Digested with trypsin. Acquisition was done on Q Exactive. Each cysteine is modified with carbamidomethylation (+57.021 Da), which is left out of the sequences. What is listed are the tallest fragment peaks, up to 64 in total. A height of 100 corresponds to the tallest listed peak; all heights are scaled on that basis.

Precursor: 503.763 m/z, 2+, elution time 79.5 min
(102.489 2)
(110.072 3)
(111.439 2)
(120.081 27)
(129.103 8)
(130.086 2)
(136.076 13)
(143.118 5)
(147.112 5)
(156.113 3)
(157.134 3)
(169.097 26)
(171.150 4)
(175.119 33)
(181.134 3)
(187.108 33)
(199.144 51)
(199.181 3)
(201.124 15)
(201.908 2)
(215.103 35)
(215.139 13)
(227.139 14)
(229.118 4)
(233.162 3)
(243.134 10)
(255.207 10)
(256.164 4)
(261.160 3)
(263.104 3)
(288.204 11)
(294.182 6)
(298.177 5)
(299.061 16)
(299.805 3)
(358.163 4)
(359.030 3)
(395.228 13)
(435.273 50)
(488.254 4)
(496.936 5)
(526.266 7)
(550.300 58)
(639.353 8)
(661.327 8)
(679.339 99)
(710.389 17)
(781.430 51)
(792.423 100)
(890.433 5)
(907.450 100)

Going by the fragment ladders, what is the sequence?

The 2+ precursor at m/z 503.763 corresponds to a neutral mass of 1005.511 Da.

The y series is read from the C-terminus and starts from water plus a proton (19.018):
y1 175.119: +156.101 = R
y2 288.204: +113.085 = L/I
y3 435.273: +147.069 = F
y4 550.300: +115.027 = D
y5 679.339: +129.039 = E
y6 792.423: +113.084 = L/I
y7 907.450: +115.027 = D
MH+ exceeds the last y ion by 99.07, corresponding to V

The spectrum is assigned to VDIEDFLR, calculated mass 1005.513 Da. Caveat: nothing in these steps tells L from I.

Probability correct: 0.99
Peak labels: y7 (907.450), y6 (792.423), y5 (679.339), y4 (550.300), y3 (435.273), b2 (215.103), y1 (175.119), a2 (187.108), imm. F (120.081), int DI-CO (201.124), int IE-CO (215.139), y2 (288.204), int IE (243.134), y5-H2O (661.327), y7-NH3 (890.433), int DIE (358.163), int DI (229.118), int DF (263.104), int FL (261.160)